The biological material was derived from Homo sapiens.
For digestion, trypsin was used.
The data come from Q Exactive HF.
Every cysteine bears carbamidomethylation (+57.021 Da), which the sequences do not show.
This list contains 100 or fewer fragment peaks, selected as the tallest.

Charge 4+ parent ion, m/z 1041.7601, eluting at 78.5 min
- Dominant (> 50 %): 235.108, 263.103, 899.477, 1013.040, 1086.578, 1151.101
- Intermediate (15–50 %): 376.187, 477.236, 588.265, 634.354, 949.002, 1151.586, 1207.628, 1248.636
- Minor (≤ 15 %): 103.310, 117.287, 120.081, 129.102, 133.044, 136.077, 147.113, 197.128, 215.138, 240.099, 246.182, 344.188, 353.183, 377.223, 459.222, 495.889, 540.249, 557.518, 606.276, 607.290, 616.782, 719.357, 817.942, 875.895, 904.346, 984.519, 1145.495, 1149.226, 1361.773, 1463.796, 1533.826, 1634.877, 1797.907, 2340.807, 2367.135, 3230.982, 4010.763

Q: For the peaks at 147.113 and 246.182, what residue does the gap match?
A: The residue mass of valine (V) is 99.068, which matches the gap of 99.069.

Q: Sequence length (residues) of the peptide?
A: Number of residues: 36.

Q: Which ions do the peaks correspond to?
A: imm F at 120.08, y1-H2O+ at 129.10, imm C(cam) at 133.04, imm Y at 136.08, y1+ at 147.11, internal IT-H2O at 197.13, internal IT at 215.14, a2+ at 235.11, y2+ at 246.18, b2+ at 263.10, b3+ at 376.19, y3+ at 377.22, b4-H2O+ at 459.22, b4+ at 477.24, b5-H2O+ at 588.27, b5+ at 606.28, y6+ at 634.35, b6+ at 719.36, y15++ at 817.94, b14++ at 875.90, y16++ at 899.48, y17++ at 949.00, y18++ at 984.52, y19++ at 1013.04, y20++ at 1086.58, y30+++ at 1149.23, y21++ at 1151.10, y22++ at 1207.63, y14+ at 1533.83, y15+ at 1634.88, y16+ at 1797.91

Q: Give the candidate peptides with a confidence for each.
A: DFITEICKDDQEQQLEFGAVYTATITEIRDTGVMVK
Conf.: very strong, 99%
Other contenders: -

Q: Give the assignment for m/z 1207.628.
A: Peak m/z 1207.628 -> y22++: the last 22 residues (LEFGAVYTATITEIRDTGVMVK), charge 2+.

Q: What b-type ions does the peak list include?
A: b2, b3, b4, b5, b6 and b14.